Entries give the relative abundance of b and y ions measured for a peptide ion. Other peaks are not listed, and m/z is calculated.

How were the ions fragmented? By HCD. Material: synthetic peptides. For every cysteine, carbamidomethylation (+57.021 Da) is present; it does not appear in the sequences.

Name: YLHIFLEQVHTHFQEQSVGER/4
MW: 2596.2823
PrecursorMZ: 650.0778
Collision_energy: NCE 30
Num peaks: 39
175.119 21 y1
277.155 4 b2
361.183 65 y3
414.214 65 b3
460.251 33 y4
506.933 12 b12^3+
527.298 17 b4
540.259 3 y9^2+
547.283 100 y5
555.956 5 b13^3+
598.642 16 b14^3+
608.789 9 y10^2+
641.656 13 b15^3+
641.982 21 y16^3+
659.313 13 y11^2+
674.366 21 b5
675.342 44 y6
684.343 4 b16^3+
691.005 13 y17^3+
727.842 28 y12^2+
728.699 11 y18^3+
759.896 23 b12^2+
774.386 31 y19^3+
777.376 16 y13^2+
787.450 4 b6
804.385 47 y7
833.430 20 b13^2+
897.460 20 b14^2+
905.927 24 y15^2+
916.493 5 b7
932.443 12 y8
961.981 4 b15^2+
962.469 35 y16^2+
1036.003 23 y17^2+
1044.551 11 b8
1079.512 9 y9
1143.620 5 b9
1216.571 8 y10
1217.617 3 y20^2+

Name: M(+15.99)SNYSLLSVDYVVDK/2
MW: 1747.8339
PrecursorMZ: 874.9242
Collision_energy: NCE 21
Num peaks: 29
147.113 5 y1
235.075 34 b2
262.140 22 y2
349.118 23 b3
361.208 27 y3
460.277 13 y4
512.181 50 b4
599.213 16 b5
623.340 13 y5
712.297 24 b6
738.367 33 y6
757.891 3 y13^2+
801.406 1 y14^2+
825.381 34 b7
837.435 24 y7
912.413 7 b8
924.467 100 y8
1011.482 3 b9
1037.551 64 y9
1126.509 4 b10
1150.635 29 y10
1237.667 55 y11
1289.572 3 b11
1388.640 5 b12
1400.731 19 y12
1487.709 3 b13
1514.774 9 y13
1601.806 2 y14
1602.736 3 b14

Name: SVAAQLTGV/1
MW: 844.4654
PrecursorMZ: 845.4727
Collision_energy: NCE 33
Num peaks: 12
118.086 1 y1
175.108 6 y2
187.108 43 b2
258.145 100 b3
276.155 13 y3
329.182 61 b4
389.239 6 y4
457.241 24 b5
517.298 4 y5
570.325 20 b6
671.372 3 b7
728.394 1 b8

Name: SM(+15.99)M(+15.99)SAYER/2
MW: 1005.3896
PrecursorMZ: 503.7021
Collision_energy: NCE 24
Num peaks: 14
175.119 9 y1
235.075 49 b2
304.162 9 y2
382.110 14 b3
386.668 7 y6^2+
460.186 25 y7^2+
467.225 19 y3
469.142 6 b4
538.262 16 y4
540.179 5 b5
625.294 43 y5
703.243 2 b6
772.329 100 y6
832.285 2 b7

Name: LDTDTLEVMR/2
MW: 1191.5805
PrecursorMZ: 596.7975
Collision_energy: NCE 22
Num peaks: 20
175.119 14 y1
229.118 88 b2
306.159 20 y2
330.166 20 b3
374.705 2 y6^2+
405.228 25 y3
445.193 20 b4
482.742 29 y8^2+
534.270 57 y4
540.255 3 y9^2+
546.241 18 b5
647.354 45 y5
659.325 12 b6
748.402 49 y6
788.367 6 b7
863.429 38 y7
887.436 5 b8
964.477 100 y8
1018.476 3 b9
1079.504 35 y9

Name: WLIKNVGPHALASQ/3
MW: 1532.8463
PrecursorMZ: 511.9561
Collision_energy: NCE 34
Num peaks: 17
147.076 80 y1
234.108 29 y2
300.171 80 b2
406.245 2 b7^2+
413.255 8 b3
454.771 2 b8^2+
523.301 100 b9^2+
558.819 88 b10^2+
615.361 30 b11^2+
650.880 14 b12^2+
655.393 2 b5
694.396 4 b13^2+
754.461 4 b6
811.482 8 b7
908.535 4 b8
1045.594 2 b9
1116.631 1 b10

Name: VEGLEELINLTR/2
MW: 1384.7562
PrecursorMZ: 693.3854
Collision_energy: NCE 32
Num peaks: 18
175.119 21 y1
229.118 52 b2
276.167 13 y2
286.140 67 b3
389.251 9 y3
399.224 7 b4
503.294 41 y4
528.266 4 b5
616.378 49 y5
657.309 4 b6
729.462 44 y6
858.504 67 y7
883.477 2 b8
987.547 94 y8
997.520 2 b9
1100.631 10 y9
1157.652 100 y10
1286.695 10 y11

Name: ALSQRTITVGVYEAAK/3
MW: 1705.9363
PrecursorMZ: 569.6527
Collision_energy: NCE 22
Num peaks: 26
147.113 4 y1
185.128 22 b2
289.187 1 y3
329.188 5 b6^2+
340.684 2 y6^2+
369.195 8 y7^2+
385.730 6 b7^2+
418.230 2 y4
418.729 13 y8^2+
436.253 19 b8^2+
469.253 4 y9^2+
485.788 7 b9^2+
514.298 7 b10^2+
581.293 25 y5
654.370 4 y12^2+
657.368 7 b6
680.361 13 y6
718.399 4 y13^2+
737.383 70 y7
761.915 100 y14^2+
770.452 12 b7
836.451 15 y8
871.500 16 b8
937.499 25 y9
970.568 4 b9
1027.589 5 b10

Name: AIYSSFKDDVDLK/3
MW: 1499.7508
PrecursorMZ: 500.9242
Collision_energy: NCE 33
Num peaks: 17
147.113 64 y1
185.128 41 b2
260.197 100 y2
375.224 7 y3
416.724 4 y7^2+
474.292 11 y4
490.258 8 y8^2+
533.774 25 y9^2+
577.290 45 y10^2+
589.319 10 y5
658.822 89 y11^2+
704.346 23 y6
715.364 5 y12^2+
832.441 18 y7
979.509 12 y8
1066.542 13 y9
1153.573 6 y10

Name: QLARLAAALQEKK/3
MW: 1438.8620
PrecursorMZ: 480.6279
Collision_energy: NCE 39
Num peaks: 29
147.113 93 y1
235.148 4 b4^2+
242.150 37 b2
266.658 1 y4^2+
275.208 100 y2
291.690 3 b5^2+
313.187 17 b3
323.200 13 y5^2+
327.208 7 b6^2+
358.719 7 y6^2+
362.727 4 b7^2+
398.245 1 b8^2+
404.250 33 y3
469.288 7 b4
532.309 36 y4
582.372 3 b5
599.867 36 y11^2+
645.393 36 y5
647.385 6 b12^2+
653.409 6 b6
656.409 17 y12^2+
716.430 26 y6
724.446 11 b7
787.467 17 y7
795.484 24 b8
858.504 4 y8
908.568 9 b9
971.588 1 y9
1165.669 3 b11

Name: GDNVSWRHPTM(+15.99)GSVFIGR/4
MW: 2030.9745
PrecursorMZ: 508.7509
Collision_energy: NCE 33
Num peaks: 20
173.056 9 b2
173.116 2 y3^2+
175.119 26 y1
232.140 58 y2
246.650 7 y4^2+
287.099 10 b3
345.224 81 y3
481.214 2 b13^3+
492.293 100 y4
563.260 2 b15^3+
575.773 6 b10^2+
591.361 18 y5
649.291 7 b11^2+
677.802 16 b12^2+
687.359 3 y12^2+
721.318 22 b13^2+
735.415 2 y7
770.852 4 b14^2+
815.379 8 b7
952.438 16 b8

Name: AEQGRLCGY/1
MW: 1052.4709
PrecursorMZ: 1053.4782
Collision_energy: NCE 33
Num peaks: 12
201.087 7 b2
329.146 17 b3
386.167 6 b4
399.133 23 y3
512.217 9 y4
542.268 47 b5
655.352 12 b6
668.318 5 y5
725.340 12 y6
815.383 8 b7
853.398 100 y7
872.404 12 b8

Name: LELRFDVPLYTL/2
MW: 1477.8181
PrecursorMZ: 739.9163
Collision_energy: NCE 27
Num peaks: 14
132.102 13 y1
233.150 78 y2
243.134 4 b2
396.213 13 y3
485.771 31 b8^2+
542.313 13 b9^2+
606.350 43 y5
623.845 10 b10^2+
674.369 24 b11^2+
683.374 8 y11^2+
774.414 27 b6
873.483 100 b7
1083.620 91 b9
1246.683 60 b10